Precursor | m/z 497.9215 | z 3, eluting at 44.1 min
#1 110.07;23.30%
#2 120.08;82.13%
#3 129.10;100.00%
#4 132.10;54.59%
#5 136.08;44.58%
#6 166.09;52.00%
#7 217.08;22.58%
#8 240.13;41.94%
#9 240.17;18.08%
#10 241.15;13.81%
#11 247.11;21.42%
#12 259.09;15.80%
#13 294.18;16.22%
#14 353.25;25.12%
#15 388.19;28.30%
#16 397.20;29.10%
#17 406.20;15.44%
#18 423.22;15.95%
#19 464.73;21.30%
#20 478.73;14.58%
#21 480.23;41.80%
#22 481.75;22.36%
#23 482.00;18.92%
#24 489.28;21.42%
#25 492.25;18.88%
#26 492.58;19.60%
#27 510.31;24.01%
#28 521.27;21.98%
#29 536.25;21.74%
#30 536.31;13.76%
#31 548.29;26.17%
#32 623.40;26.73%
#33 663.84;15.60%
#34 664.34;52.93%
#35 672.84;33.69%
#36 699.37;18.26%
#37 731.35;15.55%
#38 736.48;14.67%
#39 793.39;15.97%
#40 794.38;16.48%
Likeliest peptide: ERYSKEYIEKF
Reliability: very strong, 99%
Not ruled out: none close
Modified residues: none
Explained intensity: 44%
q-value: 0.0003
From protein: Phosphatidylinositol 3-kinase regulatory subunit alpha (PIK3R1, P27986)
Protein positions: 502-512
Neutral mass: 1490.743 Da
Residues whose order the peaks leave open: E1-S4
Assigned peaks: 166.09 y1; 294.18 y2; 423.22 y3; 536.31 y4; 699.37 y5; 536.25 b4; 664.34 b5; 793.39 b6; 397.20 b6²⁺; 478.73 b7²⁺; 663.84 b10²⁺; 406.20 y3-NH3; 672.84 y10-H2O²⁺; 388.19 b6-H2O²⁺; 120.08 imm(F); 136.08 imm(Y); 794.38 b6 M+1

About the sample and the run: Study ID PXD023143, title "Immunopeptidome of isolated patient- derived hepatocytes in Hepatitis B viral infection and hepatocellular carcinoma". Sample organism: Homo sapiens. Experimental condition: extract: HLA-I bound peptides (immunoprecipitation). No protease step here; the peptides were measured undigested. Instrument: Orbitrap Fusion Lumos (fragmentation by HCD).